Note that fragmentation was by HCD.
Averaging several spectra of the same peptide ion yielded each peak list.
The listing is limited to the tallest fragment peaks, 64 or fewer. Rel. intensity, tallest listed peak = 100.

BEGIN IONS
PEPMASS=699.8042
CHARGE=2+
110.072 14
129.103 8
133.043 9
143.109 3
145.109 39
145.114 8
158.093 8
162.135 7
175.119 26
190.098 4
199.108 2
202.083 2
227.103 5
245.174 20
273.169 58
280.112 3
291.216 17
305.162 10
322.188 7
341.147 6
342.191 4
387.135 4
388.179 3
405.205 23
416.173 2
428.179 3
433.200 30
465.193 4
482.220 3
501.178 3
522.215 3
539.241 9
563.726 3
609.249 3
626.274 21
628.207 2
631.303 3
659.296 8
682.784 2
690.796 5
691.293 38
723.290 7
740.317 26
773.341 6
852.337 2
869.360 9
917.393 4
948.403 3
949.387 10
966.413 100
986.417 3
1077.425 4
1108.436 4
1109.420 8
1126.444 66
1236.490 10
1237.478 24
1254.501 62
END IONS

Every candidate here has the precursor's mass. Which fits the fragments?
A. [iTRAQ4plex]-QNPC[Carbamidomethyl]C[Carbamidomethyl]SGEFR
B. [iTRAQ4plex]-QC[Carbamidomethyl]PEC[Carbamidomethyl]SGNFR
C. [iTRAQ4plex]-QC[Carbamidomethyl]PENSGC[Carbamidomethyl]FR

[iTRAQ4plex]-QC[Carbamidomethyl]PENSGC[Carbamidomethyl]FR (C).

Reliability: confident
Fragment ions: 966.413 y8, 1126.444 y9, 273.169 b1, 145.109 tag ion, 691.293 parent-NH3(2+), 433.200 b2, 175.119 y1, 740.317 y6, 405.205 a2, 626.274 y5, 245.174 a1, 949.387 y8-NH3, 305.162 y2-NH3, 869.360 y7, 133.043 immonium C(cam), 539.241 y4, 1109.420 y9-NH3, 158.093 y1-NH3, 659.296 b4, 723.290 y6-NH3, 322.188 y2, 773.341 b5, 341.147 int PEN, 690.796 parent-H2O(2+), 227.103 int PE, 465.193 y3-NH3, 917.393 b7, 387.135 int C[Carbamidomethyl]PE, 1077.425 b8, 1108.436 y9-H2O, 563.726 y9(2+), 948.403 y8-H2O, 522.215 y4-NH3, 609.249 y5-NH3, 482.220 y3, 428.179 int PENS, 631.303 a4, 501.178 int C[Carbamidomethyl]PEN, 852.337 y7-NH3, 202.083 int NS, 199.108 int PE-CO, 416.173 b2-NH3